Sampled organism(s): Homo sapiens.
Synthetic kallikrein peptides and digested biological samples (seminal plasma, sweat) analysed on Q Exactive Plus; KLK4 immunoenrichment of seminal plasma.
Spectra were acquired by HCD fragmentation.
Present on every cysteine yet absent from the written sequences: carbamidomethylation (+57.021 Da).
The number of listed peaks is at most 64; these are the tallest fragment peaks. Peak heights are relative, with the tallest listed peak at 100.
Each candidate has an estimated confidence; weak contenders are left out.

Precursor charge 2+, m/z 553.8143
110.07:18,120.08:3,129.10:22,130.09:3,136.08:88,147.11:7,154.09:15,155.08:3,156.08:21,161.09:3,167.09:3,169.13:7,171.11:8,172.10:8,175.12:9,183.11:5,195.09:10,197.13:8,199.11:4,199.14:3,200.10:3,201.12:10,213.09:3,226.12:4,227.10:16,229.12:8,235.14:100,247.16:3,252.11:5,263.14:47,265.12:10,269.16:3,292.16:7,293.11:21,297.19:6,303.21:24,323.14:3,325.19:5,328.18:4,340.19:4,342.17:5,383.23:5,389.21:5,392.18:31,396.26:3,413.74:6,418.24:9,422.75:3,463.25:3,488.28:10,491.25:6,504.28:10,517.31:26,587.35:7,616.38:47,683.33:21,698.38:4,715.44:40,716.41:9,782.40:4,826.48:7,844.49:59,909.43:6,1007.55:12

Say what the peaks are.
147.11: y1 +K
303.21: y2 +R
418.24: y3 +D
517.31: y4 +V
616.38: y5 +V
715.44: y6 +V
844.49: y7 +E
422.75: y7++
1007.55: y8 +Y
504.28: y8++
263.14: b2 +VY
392.18: b3 +E
491.25: b4 +V
129.10: y1-H2O
130.09: y1-NH3
826.48: y7-H2O
413.74: y7-H2O++
235.14: a2
463.25: a4
199.14: internal VV
201.12: internal EV-CO
229.12: internal EV
265.12: internal YE-CO
293.11: internal YE
328.18: internal EVV
136.08: imm(Y)

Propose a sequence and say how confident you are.
VYEVVVDRK
How sure: 0.99